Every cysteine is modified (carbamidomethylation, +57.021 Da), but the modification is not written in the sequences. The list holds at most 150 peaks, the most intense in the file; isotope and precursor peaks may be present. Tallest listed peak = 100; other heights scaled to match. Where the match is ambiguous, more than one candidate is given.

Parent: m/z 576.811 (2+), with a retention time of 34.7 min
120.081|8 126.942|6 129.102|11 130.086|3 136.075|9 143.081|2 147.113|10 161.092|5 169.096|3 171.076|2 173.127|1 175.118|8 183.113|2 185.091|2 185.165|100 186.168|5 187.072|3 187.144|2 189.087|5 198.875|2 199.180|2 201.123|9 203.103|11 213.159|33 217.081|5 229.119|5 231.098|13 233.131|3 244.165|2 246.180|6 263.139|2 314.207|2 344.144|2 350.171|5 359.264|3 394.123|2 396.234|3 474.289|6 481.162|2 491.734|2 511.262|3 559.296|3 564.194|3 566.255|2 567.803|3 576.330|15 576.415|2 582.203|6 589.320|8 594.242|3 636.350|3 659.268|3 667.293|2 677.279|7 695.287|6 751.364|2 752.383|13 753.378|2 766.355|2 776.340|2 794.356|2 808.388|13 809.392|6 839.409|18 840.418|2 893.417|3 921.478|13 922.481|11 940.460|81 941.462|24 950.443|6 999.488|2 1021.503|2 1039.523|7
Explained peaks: 147.11 [y1], 246.18 [y2], 359.26 [y3], 474.29 [y4], 589.32 [y5], 752.38 [y6], 839.41 [y7], 940.46 [y8], 1039.52 [y9], 213.16 [b2], 314.21 [b3], 794.36 [b7], 129.10 [y1-18], 130.09 [y1-17], 511.26 [y9-18(2+)], 776.34 [b7-18], 185.17 [a2], 766.36 [a7], 567.80 [prec-18(2+)], 161.09 [internal-TS-28], 171.08 [internal-TS-18], 173.13 [internal-VT-28], 183.11 [internal-VT-18], 189.09 [internal-TS], 201.12 [internal-VT], 229.12 [internal-DL], 344.14 [internal-DDL], 394.12 [internal-YDD], 136.08 [imm(Y)], 186.17 [a2 M+1], 840.42 [y7 M+1], 941.46 [y8 M+1]
Best candidate: LVTSYDDLVK
Match confidence: near certain, 99%
PTMs: none
Calculated mass: 1151.6074 Da
Matched intensity: 67%
Bonds covered: 9 of 9
Source protein: Lambda-crystallin-like (CRYL1, A0A2B4SJK2)
Species: Stylophora pistillata
Order not fixed by the main ion series: none

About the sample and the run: Organism: Stylophora pistillata. The study asks how two pocilloporid corals, Stylophora pistillata and Pocillopora damicornis, adjust their proteomes to ocean acidification. Colonies were kept for about two months in seawater at control (~480 ppm), moderate (~940 ppm) or high (~2800 ppm) pCO2, and whole-body tissue was analysed by label-free quantitative proteomics with three or more replicates per species and treatment. Conditions of this sample: material: whole body tissue; treatment: seawater pCO2 ~940 ppm; time: 62 days; medium: seawater at 28 C; method: Q Exactive HF, label-free. Digestion was done with trypsin. Dissociation method: HCD.